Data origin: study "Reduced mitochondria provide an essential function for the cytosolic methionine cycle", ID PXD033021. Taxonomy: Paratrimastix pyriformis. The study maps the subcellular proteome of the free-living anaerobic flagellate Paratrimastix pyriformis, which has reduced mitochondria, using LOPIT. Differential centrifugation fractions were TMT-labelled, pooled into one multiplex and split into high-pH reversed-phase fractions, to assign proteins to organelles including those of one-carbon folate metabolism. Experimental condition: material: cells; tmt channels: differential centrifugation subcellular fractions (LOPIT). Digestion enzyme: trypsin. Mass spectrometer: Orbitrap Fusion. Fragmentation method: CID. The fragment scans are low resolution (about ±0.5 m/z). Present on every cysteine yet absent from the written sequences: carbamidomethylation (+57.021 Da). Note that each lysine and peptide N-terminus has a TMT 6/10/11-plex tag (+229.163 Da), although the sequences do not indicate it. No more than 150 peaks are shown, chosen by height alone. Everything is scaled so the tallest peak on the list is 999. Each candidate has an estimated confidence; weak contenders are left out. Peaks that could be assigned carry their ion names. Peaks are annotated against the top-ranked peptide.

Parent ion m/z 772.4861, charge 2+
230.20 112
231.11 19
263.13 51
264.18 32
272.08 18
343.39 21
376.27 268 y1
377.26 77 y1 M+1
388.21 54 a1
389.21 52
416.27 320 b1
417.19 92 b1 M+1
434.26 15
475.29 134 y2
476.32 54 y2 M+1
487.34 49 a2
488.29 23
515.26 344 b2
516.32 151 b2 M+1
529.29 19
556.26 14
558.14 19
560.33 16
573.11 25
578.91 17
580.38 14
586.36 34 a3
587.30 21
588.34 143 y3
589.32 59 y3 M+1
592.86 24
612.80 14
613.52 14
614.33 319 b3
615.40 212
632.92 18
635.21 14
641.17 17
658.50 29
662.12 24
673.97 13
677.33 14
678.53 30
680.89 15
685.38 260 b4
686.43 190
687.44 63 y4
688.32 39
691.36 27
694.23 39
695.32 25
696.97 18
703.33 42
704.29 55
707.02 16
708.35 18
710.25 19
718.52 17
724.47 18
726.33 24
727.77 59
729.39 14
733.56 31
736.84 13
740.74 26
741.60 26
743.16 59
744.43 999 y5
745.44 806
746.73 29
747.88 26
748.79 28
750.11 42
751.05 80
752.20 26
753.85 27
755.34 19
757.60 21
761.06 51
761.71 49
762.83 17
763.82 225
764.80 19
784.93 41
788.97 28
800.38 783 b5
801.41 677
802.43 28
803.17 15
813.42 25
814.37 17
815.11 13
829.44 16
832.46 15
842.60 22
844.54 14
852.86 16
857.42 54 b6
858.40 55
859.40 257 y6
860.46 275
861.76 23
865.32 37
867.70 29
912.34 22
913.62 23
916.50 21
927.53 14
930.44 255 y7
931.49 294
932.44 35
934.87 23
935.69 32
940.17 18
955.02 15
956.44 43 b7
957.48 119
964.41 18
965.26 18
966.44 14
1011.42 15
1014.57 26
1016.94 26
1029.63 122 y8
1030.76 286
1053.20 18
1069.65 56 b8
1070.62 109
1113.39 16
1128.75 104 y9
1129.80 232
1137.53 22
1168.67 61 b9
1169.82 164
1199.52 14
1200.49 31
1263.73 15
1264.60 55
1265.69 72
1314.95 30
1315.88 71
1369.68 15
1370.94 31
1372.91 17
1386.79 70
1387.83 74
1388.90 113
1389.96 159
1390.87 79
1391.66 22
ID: WVVAN(deam)GVLVK (99%)
Formula: C68[13C]8H124N14[15N]2O17
Calculated mass: 1542.9539 Da
Mass error: +2.4 ppm
Protein: Atrazine chlorohydrolase (PAPYR_8867, A0ABQ8U9P2)
Precursor neutral mass: 1542.958 Da
Residues whose order the peaks leave open: none